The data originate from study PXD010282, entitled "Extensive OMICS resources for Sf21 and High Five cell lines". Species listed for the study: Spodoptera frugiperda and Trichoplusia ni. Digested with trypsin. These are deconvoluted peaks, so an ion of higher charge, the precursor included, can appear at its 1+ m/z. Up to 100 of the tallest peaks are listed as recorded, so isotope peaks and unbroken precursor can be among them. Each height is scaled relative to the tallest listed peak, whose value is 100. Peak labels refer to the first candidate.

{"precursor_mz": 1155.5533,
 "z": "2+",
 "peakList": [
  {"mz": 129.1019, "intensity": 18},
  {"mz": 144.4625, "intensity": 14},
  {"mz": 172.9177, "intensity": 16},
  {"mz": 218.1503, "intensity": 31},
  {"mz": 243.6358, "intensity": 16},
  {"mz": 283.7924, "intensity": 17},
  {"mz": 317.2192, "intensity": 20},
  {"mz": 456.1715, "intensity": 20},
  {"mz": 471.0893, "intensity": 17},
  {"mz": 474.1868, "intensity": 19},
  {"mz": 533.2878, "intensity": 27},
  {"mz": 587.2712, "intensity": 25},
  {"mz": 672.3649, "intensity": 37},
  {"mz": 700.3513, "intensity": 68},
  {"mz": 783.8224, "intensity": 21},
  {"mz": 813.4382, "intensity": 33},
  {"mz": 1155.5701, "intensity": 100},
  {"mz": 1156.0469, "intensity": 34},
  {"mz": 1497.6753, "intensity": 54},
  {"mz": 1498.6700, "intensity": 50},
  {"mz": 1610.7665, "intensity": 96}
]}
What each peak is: 129.1019 [y1-H2O], 218.1503 [y2], 317.2192 [y3], 456.1715 [b4-H2O], 474.1868 [b4], 533.2878 [y5], 587.2712 [b5], 700.3513 [b6], 813.4382 [b7], 1497.6753 [y13], 1498.6700 [y13 iso1], 1610.7665 [y14]
Ranking:
1. KDDDLLLNENYSEIDTDVAK [fairly confident]
Modifications: none; Theoretical neutral mass: 2309.0911 Da; Mass error: +0.4 ppm; Share of listed intensity explained: 63%; From protein: Clustered mitochondria protein homolog (LOC113499022, A0A7E5W4F5); Observed mass: 2309.092 Da; Residues whose order the peaks leave open: K1-D4, N8-D15, T16-D17, A19-K20